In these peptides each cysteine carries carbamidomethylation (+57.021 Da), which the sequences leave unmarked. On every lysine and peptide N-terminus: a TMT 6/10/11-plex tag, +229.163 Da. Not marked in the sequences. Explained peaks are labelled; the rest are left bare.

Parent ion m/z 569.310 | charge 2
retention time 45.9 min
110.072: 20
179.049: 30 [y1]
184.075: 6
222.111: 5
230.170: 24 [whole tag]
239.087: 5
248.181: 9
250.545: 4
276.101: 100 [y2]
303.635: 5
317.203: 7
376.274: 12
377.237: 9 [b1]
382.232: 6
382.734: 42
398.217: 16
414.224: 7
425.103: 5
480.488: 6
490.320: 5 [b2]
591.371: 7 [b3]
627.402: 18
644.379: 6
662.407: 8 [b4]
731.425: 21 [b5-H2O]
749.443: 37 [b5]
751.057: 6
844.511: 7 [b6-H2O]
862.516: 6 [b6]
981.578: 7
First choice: FITASLPC
Est. probability: 0.99
Alternative assignments: n/a
Modified residues: only the fixed ones
Formula: C49[13C]4H85N10[15N]O14S
Calculated mass: 1136.6103 Da
Explained intensity: 57%
Bonds covered: 7 of 7
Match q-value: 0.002
Species: Mus musculus
Observed mass: 1136.605 Da
Residues whose order the peaks leave open: none

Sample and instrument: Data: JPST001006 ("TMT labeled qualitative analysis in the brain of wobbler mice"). organism=Mus musculus. Recorded for this sample: material: brain; tmt mix: wobbler and wild type; fraction: 5. Digestion enzyme: trypsin. MS instrument: Q Exactive.